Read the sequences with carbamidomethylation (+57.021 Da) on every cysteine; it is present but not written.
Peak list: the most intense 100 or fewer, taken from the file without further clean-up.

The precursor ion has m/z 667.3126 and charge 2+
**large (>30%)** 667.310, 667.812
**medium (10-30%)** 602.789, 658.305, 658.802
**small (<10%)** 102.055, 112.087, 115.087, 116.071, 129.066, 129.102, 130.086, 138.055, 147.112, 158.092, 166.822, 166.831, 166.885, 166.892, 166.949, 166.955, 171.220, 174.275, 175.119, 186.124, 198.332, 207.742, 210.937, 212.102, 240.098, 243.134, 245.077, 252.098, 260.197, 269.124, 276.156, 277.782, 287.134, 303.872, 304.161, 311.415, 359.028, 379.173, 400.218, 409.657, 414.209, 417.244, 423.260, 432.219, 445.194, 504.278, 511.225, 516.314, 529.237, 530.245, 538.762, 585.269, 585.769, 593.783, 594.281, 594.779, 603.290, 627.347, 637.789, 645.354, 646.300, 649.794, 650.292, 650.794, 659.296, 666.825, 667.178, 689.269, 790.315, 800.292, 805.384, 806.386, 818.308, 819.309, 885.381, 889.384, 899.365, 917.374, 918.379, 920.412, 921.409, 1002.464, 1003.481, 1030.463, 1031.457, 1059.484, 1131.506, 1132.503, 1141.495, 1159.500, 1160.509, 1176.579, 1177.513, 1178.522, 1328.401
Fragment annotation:
175.119,y1
304.161,y2
417.244,y3
516.314,y4
645.354,y5
805.384,y6
920.412,y7
538.762,y8++
602.789,y9++
414.209,b3
529.237,b4
689.269,b5
818.308,b6
409.657,b6++
917.374,b7
1030.463,b8
1159.500,b9
158.092,y1-NH3
287.134,y2-NH3
400.218,y3-NH3
627.347,y5-H2O
1059.484,y8-NH3
593.783,y9-H2O++
240.098,b2-H2O
511.225,b4-H2O
800.292,b6-H2O
899.365,b7-H2O
1141.495,b9-H2O
102.055,a1
790.315,a6
889.384,a7
1002.464,a8
1131.506,a9
658.305,prec-H2O++
667.310,prec++
243.134,internal IE
112.087,immonium R-NH3
594.281,y9-H2O++ isotope
594.779,y9-H2O++ 2nd isotope
603.290,y9++ isotope
658.802,prec-H2O++ isotope
667.812,prec++ isotope
806.386,y6 isotope
819.309,b6 isotope
918.379,b7 isotope
921.409,y7 isotope
1031.457,b8 isotope
1132.503,a9 isotope
1160.509,b9 isotope
ID: EQRDCEVIER (high)
Mass error: +1.1 ppm | Bond coverage: 9 of 9 | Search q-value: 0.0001 | From protein: Dynamin-1-like protein (DNM1L, O00429) | Organism: Homo sapiens

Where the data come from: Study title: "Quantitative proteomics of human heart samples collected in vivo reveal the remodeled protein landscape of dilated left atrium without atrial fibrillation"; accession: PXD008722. The sample is from Homo sapiens. Sample details: material: right atrium biopsy; clinical group: mitral valve regurgitation; fraction: 5. Digestion: trypsin. Spectra were acquired by HCD fragmentation; the instrument was Q Exactive.